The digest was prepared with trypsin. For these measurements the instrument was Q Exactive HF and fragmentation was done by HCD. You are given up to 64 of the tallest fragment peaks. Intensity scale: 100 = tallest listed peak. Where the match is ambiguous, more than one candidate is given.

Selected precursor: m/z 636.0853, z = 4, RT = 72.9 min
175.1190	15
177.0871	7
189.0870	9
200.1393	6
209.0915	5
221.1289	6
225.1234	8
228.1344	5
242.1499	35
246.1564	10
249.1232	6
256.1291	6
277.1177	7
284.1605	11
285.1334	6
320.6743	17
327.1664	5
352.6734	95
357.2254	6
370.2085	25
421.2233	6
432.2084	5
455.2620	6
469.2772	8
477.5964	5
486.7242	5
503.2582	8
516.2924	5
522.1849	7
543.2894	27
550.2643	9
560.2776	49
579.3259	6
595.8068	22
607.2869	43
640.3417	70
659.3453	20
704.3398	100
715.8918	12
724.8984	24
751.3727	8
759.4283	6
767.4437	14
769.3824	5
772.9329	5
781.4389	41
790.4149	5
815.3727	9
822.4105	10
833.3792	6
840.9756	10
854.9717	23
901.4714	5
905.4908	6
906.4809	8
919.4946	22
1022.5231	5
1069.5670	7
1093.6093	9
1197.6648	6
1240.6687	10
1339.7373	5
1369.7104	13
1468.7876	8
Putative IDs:
1. LQQVGDKPRPK[+100.0160]TLFEPGEM[+15.9949]VR, probability 45%
2. LQQVGDK[+100.0160]PRPKTLFEPGEM[+15.9949]VR, probability 35%
The doubt is over which residue is modified.
What each peak is (best match): 175.1190 -> y1 | 200.1393 -> int. QV-CO | 225.1234 -> b2-NH3 | 228.1344 -> int. QV | 242.1499 -> b2 | 249.1232 -> int. FE-CO | 277.1177 -> int. FE | 320.6743 -> y6-CH4SO++ | 352.6734 -> y6++ | 357.2254 -> y3-CH4SO | 370.2085 -> b3 | 421.2233 -> y3 | 469.2772 -> b4 | 543.2894 -> y5-CH4SO | 550.2643 -> y4 | 579.3259 -> int. PRPK[+100.0160] | 607.2869 -> y5 | 640.3417 -> y6-CH4SO | 704.3398 -> y6 | 715.8918 -> b12-H2O++ | 724.8984 -> b12++ | 751.3727 -> y12-H2O++ | 769.3824 -> y7-CH4SO | 772.9329 -> b13-NH3++ | 781.4389 -> b13++ | 815.3727 -> y7-H2O | 833.3792 -> y7 | 854.9717 -> b14++ | 919.4946 -> b15++